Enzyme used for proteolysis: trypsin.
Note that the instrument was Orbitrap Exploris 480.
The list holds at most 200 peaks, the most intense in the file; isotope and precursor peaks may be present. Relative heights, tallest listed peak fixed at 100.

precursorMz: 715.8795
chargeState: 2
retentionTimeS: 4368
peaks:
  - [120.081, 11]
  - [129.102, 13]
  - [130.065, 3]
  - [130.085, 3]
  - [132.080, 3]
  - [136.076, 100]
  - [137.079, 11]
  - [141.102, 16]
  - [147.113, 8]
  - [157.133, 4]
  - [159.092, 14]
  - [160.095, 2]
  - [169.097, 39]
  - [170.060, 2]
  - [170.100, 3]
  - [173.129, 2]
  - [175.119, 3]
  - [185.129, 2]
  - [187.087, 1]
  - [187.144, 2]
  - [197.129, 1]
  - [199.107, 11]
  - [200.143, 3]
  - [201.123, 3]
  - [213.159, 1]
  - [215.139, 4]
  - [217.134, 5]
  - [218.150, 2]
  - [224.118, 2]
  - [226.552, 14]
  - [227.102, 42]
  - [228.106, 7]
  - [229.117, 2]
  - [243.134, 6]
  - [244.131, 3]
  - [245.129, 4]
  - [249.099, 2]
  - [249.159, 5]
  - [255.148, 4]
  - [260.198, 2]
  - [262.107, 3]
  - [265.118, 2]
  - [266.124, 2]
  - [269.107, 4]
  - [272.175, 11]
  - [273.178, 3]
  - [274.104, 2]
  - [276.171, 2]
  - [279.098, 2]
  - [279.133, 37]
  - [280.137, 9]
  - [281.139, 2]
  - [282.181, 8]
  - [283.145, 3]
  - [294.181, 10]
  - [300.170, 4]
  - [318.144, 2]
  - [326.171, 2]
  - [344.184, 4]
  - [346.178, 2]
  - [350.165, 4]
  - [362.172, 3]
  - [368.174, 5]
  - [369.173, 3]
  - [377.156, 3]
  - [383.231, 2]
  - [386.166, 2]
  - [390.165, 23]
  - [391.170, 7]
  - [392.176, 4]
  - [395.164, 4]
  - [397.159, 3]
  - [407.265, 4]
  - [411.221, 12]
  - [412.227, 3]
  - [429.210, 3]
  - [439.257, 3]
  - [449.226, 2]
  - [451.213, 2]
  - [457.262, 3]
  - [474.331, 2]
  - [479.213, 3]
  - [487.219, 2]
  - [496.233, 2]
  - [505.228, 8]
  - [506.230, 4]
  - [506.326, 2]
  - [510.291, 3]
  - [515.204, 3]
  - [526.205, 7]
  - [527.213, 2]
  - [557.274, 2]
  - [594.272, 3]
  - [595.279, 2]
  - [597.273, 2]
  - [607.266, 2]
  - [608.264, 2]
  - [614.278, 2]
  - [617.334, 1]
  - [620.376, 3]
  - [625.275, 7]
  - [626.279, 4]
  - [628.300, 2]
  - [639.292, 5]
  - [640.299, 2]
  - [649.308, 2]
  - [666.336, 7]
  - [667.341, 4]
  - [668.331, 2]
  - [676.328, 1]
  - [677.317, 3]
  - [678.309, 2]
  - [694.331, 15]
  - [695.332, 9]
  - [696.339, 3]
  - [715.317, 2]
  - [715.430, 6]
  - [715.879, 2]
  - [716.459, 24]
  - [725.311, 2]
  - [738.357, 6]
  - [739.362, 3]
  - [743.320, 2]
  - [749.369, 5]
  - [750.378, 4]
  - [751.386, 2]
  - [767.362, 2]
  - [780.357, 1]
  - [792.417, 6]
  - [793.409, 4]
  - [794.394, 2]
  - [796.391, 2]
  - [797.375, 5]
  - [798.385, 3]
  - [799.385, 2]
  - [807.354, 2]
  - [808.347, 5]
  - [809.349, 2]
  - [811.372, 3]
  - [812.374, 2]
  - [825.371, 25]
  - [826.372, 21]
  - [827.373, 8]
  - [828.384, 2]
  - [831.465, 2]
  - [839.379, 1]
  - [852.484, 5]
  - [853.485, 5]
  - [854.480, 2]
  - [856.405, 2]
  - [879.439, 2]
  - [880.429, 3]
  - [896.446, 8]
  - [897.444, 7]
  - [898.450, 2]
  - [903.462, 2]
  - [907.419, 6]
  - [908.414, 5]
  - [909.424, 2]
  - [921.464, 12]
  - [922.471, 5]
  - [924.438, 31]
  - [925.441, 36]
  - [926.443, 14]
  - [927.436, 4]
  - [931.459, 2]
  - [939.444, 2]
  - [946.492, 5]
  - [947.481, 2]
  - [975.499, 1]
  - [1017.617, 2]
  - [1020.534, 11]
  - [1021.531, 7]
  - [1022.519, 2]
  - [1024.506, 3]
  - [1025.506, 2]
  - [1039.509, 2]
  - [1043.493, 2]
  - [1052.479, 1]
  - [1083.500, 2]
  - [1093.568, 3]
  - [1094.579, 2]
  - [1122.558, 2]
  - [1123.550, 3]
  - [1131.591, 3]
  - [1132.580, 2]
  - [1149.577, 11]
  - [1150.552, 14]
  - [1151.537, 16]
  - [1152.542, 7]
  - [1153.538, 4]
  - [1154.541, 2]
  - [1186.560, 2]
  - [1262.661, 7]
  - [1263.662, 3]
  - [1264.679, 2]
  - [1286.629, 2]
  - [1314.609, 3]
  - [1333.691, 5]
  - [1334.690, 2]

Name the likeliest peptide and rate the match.
PAIEVEGDNVIFK
Confidence in the match: almost certain, 99%
Alternative assignments: -

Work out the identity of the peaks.
120.081 (Imm-F), 129.102 (y1-H2O), 130.085 (y1-NH3), 141.102 (a2), 147.113 (y1), 169.097 (b2), 170.100 (b2 isotope), 276.171 (y2-H2O), 282.181 (b3), 294.181 (y2), 383.231 (a4), 386.166 (int GDNV), 407.265 (y3), 411.221 (b4), 412.227 (b4 isotope), 510.291 (b5), 620.376 (y5), 715.879 (parent^2), 792.417 (y7), 903.462 (y8-H2O), 907.419 (b9-H2O), 908.414 (b9-H2O isotope), 909.424 (b9-H2O 2nd isotope), 921.464 (y8), 922.471 (y8 isotope), 1020.534 (y9), 1021.531 (y9 isotope), 1149.577 (y10), 1262.661 (y11), 1263.662 (y11 isotope), 1333.691 (y12), 1334.690 (y12 isotope)

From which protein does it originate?
ABC-type dipeptide transport system, periplasmic component (Ferpe_2007, H9UEW1), residues 182 to 194.

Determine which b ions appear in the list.
b2, b3, b4 and b5.

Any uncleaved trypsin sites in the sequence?
None were missed.